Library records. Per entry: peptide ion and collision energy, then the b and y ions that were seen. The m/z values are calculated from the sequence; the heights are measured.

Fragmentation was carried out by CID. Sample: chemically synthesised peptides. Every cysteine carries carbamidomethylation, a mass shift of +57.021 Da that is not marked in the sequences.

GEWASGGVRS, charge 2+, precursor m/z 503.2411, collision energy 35
187.071  9% = b_2
262.151  24% = y_2
361.219  5% = y_3
373.151  27% = b_3
410.209  91% = y_8(2+)
418.241  21% = y_4
444.188  47% = b_4
450.720  100% = b_9(2+)
475.262  57% = y_5
531.220  31% = b_5
562.294  78% = y_6
588.241  10% = b_6
633.331  39% = y_7
645.263  3% = b_7
744.331  19% = b_8
819.411  18% = y_8
900.432  5% = b_9

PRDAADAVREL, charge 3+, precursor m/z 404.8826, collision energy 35
132.102  3% = y_1
185.098  2% = b_3(2+)
220.616  6% = b_4(2+)
254.161  3% = b_2
256.135  22% = b_5(2+)
258.661  14% = y_4(2+)
261.145  2% = y_2
294.179  31% = y_5(2+)
313.648  90% = b_6(2+)
349.167  60% = b_7(2+)
351.693  36% = y_6(2+)
369.188  9% = b_3
387.211  23% = y_7(2+)
398.701  11% = b_8(2+)
417.246  100% = y_3
422.730  2% = y_8(2+)
440.225  13% = b_4
476.752  17% = b_9(2+)
511.262  40% = b_5
516.314  87% = y_4
541.273  28% = b_10(2+)
558.294  2% = y_10(2+)
587.351  37% = y_5
626.289  26% = b_6
697.326  25% = b_7
702.378  18% = y_6

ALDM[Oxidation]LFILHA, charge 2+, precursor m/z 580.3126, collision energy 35
185.128  6% = b_2
227.114  15% = y_2
300.155  7% = b_3
340.198  24% = y_3
430.739  3% = y_7(2+)
447.191  13% = b_4
453.282  100% = y_4
488.252  59% = y_8(2+)
535.789  48% = b_9(2+)
544.794  14% = y_9(2+)
560.275  36% = b_5
600.350  58% = y_5
707.343  66% = b_6
713.434  31% = y_6
820.427  24% = b_7
860.470  14% = y_7
933.511  17% = b_8
975.497  55% = y_8

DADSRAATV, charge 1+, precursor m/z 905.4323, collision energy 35
517.309  1% = y_5
545.231  3% = b_5
604.341  100% = y_6
687.306  1% = b_7
719.368  3% = y_7
788.353  3% = b_8
790.405  31% = y_8

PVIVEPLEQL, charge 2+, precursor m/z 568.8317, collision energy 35
197.128  3% = b_2
260.160  15% = y_2
310.213  8% = b_3
389.203  8% = y_3
409.281  17% = b_4
538.324  100% = b_5
599.340  79% = y_5
635.376  4% = b_6
728.383  20% = y_6
748.460  27% = b_7
827.451  8% = y_7
877.503  43% = b_8
1005.562  23% = b_9

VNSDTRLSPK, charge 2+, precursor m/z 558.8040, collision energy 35
214.119  13% = b_2
244.166  36% = y_2
301.151  3% = b_3
331.198  9% = y_3
351.219  11% = y_6(2+)
408.732  2% = y_7(2+)
416.178  14% = b_4
437.225  8% = b_8(2+)
444.282  5% = y_4
452.248  18% = y_8(2+)
485.751  8% = b_9(2+)
509.270  50% = y_9(2+)
600.383  4% = y_5
673.326  7% = b_6
701.430  48% = y_6
786.410  11% = b_7
816.457  8% = y_7
873.442  100% = b_8
903.489  56% = y_8
970.495  4% = b_9
1017.532  8% = y_9

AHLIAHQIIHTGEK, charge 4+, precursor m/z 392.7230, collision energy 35
147.113  8% = y_1
209.103  37% = b_2
218.139  3% = b_4(2+)
286.145  4% = y_5(2+)
322.187  24% = b_3
333.177  7% = y_3
342.687  3% = y_6(2+)
354.861  4% = y_9(3+)
378.540  1% = y_10(3+)
378.889  15% = b_10(3+)
386.217  69% = b_7(2+)
399.229  2% = y_7(2+)
412.572  4% = b_11(3+)
416.235  10% = y_11(3+)
431.579  1% = b_12(3+)
434.225  15% = y_4
435.271  7% = b_4
442.759  11% = b_8(2+)
453.930  100% = y_12(3+)
463.259  8% = y_8(2+)
474.593  37% = b_13(3+)
499.616  18% = y_13(3+)
506.309  8% = b_5
531.788  6% = y_9(2+)
567.307  9% = y_10(2+)
567.830  15% = b_10(2+)
571.283  3% = y_5
623.849  2% = y_11(2+)
643.367  3% = b_6

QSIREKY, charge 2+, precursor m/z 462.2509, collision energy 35
182.081  100% = y_1
216.098  17% = b_2
298.164  6% = y_4(2+)
310.176  50% = y_2
354.706  61% = y_5(2+)
371.714  94% = b_6(2+)
398.222  22% = y_6(2+)
439.219  28% = y_3
485.283  11% = b_4
595.320  28% = y_4
614.326  39% = b_5
708.404  44% = y_5
742.421  50% = b_6
795.436  11% = y_6

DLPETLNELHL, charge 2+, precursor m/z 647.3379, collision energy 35
229.118  1% = b_2
269.161  2% = y_2
382.245  1% = y_3
455.214  1% = b_4
511.287  3% = y_4
533.282  100% = y_9(2+)
556.261  2% = b_5
581.791  9% = b_10(2+)
589.824  3% = y_10(2+)
625.330  10% = y_5
669.345  2% = b_6
738.414  3% = y_6
783.388  1% = b_7
839.462  5% = y_7
968.505  1% = y_8
1025.515  2% = b_9
1065.557  8% = y_9

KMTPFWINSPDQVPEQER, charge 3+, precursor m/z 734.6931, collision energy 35
329.661  11% = y_5(2+)
361.190  6% = b_3
379.196  2% = y_6(2+)
396.199  1% = b_6(2+)
432.220  2% = y_3
443.225  2% = y_7(2+)
500.738  3% = y_8(2+)
509.763  2% = b_8(2+)
549.265  25% = y_9(2+)
553.279  6% = b_9(2+)
561.263  4% = y_4
592.781  14% = y_10(2+)
601.805  5% = b_10(2+)
605.312  7% = b_5
649.802  15% = y_11(2+)
658.315  100% = y_5
659.318  33% = b_11(2+)
706.344  37% = y_12(2+)
723.348  18% = b_12(2+)
757.384  10% = y_6
772.882  70% = b_13(2+)
791.391  17% = b_6
799.384  8% = y_13(2+)
821.408  3% = b_14(2+)
885.442  6% = y_7
885.930  7% = b_15(2+)
904.475  14% = b_7
921.444  18% = y_15(2+)
949.959  3% = b_16(2+)
971.968  4% = y_16(2+)
1000.469  4% = y_8
1014.480  2% = b_17(2+)
1018.518  7% = b_8
1037.489  12% = y_17(2+)
1097.522  11% = y_9
1105.550  10% = b_9
1184.554  4% = y_10
1298.597  1% = y_11
1317.630  1% = b_11
1544.757  6% = b_13

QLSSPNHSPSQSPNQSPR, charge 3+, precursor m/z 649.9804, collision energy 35
242.150  6% = b_2
272.172  4% = y_2
349.683  37% = y_6(2+)
359.204  12% = y_3
393.199  15% = y_7(2+)
457.228  6% = y_8(2+)
487.262  4% = y_4
500.744  4% = y_9(2+)
518.246  4% = b_10(2+)
549.270  35% = y_10(2+)
582.276  6% = b_11(2+)
592.786  21% = y_11(2+)
601.305  6% = y_5
625.792  17% = b_12(2+)
627.310  12% = b_6
661.316  2% = y_12(2+)
698.358  75% = y_6
718.337  4% = y_13(2+)
766.864  33% = y_14(2+)
785.390  35% = y_7
795.369  2% = b_15(2+)
810.380  17% = y_15(2+)
851.401  2% = b_8
853.896  100% = y_16(2+)
910.438  2% = y_17(2+)
913.449  6% = y_8
1000.481  2% = y_9
1097.533  19% = y_10
1184.565  4% = y_11

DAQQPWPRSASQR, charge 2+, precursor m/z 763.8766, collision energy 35
542.786  5% = y_9(2+)
548.279  2% = y_5
706.363  100% = y_12(2+)
1352.634  3% = b_12

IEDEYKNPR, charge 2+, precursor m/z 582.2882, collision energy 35
175.119  3% = y_1
243.134  9% = b_2
272.172  18% = y_2
339.190  5% = y_5(2+)
358.161  10% = b_3
386.215  32% = y_3
403.711  7% = y_6(2+)
461.225  100% = y_7(2+)
487.203  9% = b_4
514.310  30% = y_4
525.746  30% = y_8(2+)
650.267  8% = b_5
677.373  37% = y_5
778.362  5% = b_6
806.416  16% = y_6
892.405  11% = b_7
921.442  39% = y_7
989.457  2% = b_8
1050.485  4% = y_8

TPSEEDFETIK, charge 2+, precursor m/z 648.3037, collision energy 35
199.108  8% = b_2
260.197  2% = y_2
286.140  2% = b_3
361.245  9% = y_3
415.182  7% = b_4
490.287  6% = y_4
544.225  6% = b_5
549.253  13% = y_9(2+)
597.780  100% = y_10(2+)
637.356  20% = y_5
659.252  8% = b_6
752.383  22% = y_6
806.320  2% = b_7
881.425  49% = y_7
935.363  6% = b_8
1010.468  18% = y_8
1036.411  3% = b_9
1097.500  50% = y_9
1149.495  3% = b_10
1194.552  2% = y_10